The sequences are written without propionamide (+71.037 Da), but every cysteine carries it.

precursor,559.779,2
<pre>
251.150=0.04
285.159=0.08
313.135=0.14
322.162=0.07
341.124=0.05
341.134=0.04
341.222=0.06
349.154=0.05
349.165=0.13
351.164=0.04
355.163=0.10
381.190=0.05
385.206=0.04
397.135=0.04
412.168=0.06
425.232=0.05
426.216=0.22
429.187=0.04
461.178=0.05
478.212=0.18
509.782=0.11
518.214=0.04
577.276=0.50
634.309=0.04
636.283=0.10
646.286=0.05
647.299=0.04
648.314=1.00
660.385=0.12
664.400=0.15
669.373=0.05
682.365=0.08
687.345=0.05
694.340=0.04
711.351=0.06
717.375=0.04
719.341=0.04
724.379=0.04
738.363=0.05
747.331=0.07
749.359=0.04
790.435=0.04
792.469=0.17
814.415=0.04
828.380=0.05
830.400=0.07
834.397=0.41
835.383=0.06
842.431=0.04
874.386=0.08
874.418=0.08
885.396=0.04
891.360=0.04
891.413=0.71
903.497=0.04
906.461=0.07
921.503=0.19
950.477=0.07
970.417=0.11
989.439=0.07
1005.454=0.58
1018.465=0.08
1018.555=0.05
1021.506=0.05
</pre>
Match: INGWAVECR (0.99)
Mods: only the fixed ones
Explained intensity: 51%
Bond coverage: 7 of 8
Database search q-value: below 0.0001
Protein: Propionyl-CoA carboxylase alpha chain, mitochondrial (PCCA, P05165)
Residues: 391-399
Species: Homo sapiens
Neutral mass: 1117.543 Da
Peaks accounted for:
349.165,y2
478.212,y3
577.276,y4
648.314,y5
834.397,y6
891.413,y7
1005.454,y8
285.159,b3
461.178,y3-NH3
874.386,y7-NH3
429.187,NGWA internal

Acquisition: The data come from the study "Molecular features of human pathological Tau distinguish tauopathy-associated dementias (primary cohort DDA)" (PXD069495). Sample organism: Homo sapiens. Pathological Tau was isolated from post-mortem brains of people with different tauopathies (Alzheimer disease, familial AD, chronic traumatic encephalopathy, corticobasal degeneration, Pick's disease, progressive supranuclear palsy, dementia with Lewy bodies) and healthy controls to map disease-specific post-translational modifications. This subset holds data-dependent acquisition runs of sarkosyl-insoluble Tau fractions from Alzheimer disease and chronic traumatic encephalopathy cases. Proteolytic enzyme: trypsin. Acquisition instrument: timsTOF Pro.